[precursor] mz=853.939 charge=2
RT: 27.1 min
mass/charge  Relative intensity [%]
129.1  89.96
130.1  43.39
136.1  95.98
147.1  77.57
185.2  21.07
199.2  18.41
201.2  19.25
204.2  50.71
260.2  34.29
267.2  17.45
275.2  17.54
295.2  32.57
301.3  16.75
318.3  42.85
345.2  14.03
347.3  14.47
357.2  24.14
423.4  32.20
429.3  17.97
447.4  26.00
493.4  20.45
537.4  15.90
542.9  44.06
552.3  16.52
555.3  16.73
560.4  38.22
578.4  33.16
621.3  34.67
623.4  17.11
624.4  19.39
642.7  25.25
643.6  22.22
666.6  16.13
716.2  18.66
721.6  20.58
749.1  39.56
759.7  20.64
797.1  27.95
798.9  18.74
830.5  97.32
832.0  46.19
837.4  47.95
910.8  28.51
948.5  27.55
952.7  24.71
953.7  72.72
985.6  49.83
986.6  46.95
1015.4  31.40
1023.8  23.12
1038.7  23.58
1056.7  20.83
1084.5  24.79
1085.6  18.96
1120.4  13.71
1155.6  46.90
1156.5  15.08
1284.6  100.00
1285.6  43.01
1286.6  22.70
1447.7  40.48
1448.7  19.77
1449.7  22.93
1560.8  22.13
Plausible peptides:
#1 IAQTARDDNVAEYLK - confident
Molecular formula: C73H119N21O26 | Calculated monoisotopic mass: 1705.8635 Da | Intensity explained: 44% | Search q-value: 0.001 | Protein match: Transmembrane and coiled-coil domains protein 1 (Tmcc1, Q69ZZ6) | Stretches of unproven order: I1-A2, Q3-N9
Peak labels:
1284.6 b12
136.1 imm Y
129.1 y1-H2O
147.1 y1
985.6 b9
1155.6 b11
542.9 b10++
1285.6 b12 iso1
1447.7 b13
260.2 y2
578.4 b11++
295.2 b3-H2O
423.4 y3
1084.5 b10
1560.8 b14
185.2 b2
493.4 b9++
1448.7 b13 iso1
624.4 b6-NH3
1085.6 b10 iso1
623.4 y5 or b6-H2O
552.3 y4
1156.5 b11 iso1

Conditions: The origin of the sample is Mus musculus. Synaptic membranes from P15 brains; IP with anti-GluD1 or rabbit IgG cross-linked to protein G magnetic beads; on-bead trypsin/LysC digestion, C18 StageTip; nanoLC C18 50 cm, 100 min gradient; Orbitrap Fusion, HCD, ion trap MS/MS. Conditions of this sample: strain: Swiss; material: brain synaptic membrane fraction; time: postnatal day 15; extract: immunoprecipitation, on-bead tryptic digest. For digestion, trypsin was used. Which instrument and fragmentation? Orbitrap Fusion Lumos and HCD. Fragment masses are of low resolution, good to about 0.5 m/z.